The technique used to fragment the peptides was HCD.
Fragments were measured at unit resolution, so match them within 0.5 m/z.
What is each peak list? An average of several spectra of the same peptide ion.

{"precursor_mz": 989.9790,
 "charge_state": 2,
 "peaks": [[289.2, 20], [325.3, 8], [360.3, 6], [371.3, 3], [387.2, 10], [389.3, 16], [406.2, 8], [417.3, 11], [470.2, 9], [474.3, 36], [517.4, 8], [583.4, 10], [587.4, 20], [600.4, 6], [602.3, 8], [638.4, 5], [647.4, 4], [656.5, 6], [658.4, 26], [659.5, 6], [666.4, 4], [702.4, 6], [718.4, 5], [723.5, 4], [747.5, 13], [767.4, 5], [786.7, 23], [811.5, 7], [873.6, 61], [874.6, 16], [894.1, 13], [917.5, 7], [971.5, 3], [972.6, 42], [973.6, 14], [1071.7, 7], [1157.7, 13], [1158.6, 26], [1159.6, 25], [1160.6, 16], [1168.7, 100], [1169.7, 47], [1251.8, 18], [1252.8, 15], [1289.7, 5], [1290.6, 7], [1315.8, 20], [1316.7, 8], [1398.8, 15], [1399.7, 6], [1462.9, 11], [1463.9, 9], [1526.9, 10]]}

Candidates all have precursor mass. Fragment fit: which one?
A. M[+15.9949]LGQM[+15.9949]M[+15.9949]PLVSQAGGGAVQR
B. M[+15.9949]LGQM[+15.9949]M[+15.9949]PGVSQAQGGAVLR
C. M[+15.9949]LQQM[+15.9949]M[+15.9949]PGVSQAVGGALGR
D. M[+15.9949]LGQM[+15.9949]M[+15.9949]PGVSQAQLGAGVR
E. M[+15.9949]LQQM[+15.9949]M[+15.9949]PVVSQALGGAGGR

Choice E (M[+15.9949]LQQM[+15.9949]M[+15.9949]PVVSQALGGAGGR). Compare the matched b and y ions: 2 for A, 3 for B, 8 for C, 2 for D and 16 for E.

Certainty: 99%
Fragment matches: 289.2: y3 | 360.3: y4 | 417.3: y5 | 474.3: y6 | 587.4: y7 | 658.4: y8 | 873.6: y10 | 972.6: y11 | 1071.7: y12 | 1168.7: y13 | 1315.8: y14 | 1462.9: y15 | 389.3: b3 | 517.4: b4 | 811.5: b6 | 371.3: b3-18 | 647.4: b5-17 | 659.5: y8 M+1 | 874.6: y10 M+1 | 973.6: y11 M+1 | 1169.7: y13 M+1 | 1316.7: y14 M+1 | 1463.9: y15 M+1